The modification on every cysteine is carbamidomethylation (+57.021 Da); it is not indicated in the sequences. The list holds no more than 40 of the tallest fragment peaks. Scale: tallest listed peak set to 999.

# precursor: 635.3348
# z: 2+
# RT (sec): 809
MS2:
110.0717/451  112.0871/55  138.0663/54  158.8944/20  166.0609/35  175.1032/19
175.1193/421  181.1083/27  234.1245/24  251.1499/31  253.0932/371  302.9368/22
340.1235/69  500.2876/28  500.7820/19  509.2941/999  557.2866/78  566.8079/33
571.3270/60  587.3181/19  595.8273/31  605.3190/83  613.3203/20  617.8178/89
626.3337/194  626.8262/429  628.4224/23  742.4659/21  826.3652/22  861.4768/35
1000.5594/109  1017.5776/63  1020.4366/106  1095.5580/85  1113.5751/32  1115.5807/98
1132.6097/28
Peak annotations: y1 at 175.1193, y5 at 628.4224, y6 at 742.4659, y9 at 1017.5776, y9 2+ at 509.2941, y10 at 1132.6097, y10 2+ at 566.8079, b2 at 253.0932, b3 at 340.1235, b8 at 826.3652, b10 at 1095.5580, y9-NH3 at 1000.5594, y9-H2O 2+ at 500.2876, y9-NH3 2+ at 500.7820, y10-NH3 at 1115.5807, prec-H2O 2+ at 626.3337, prec-NH3 2+ at 626.8262, immonium H at 110.0717, immonium R-NH3 at 112.0871
Candidates, best first:
1. HDSSTNALIRR, firm
PTMs: none; Elemental formula: C51H88N20O18; Mass error: -2.8 ppm; Matched intensity: 82%; Bond coverage: 7 of 10; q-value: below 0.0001; Species: Frankia alni

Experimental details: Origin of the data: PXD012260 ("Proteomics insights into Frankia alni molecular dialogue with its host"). The sample was prepared from Frankia alni ACN14a. Enzymatic digestion was performed using trypsin. Spectra from Q Exactive.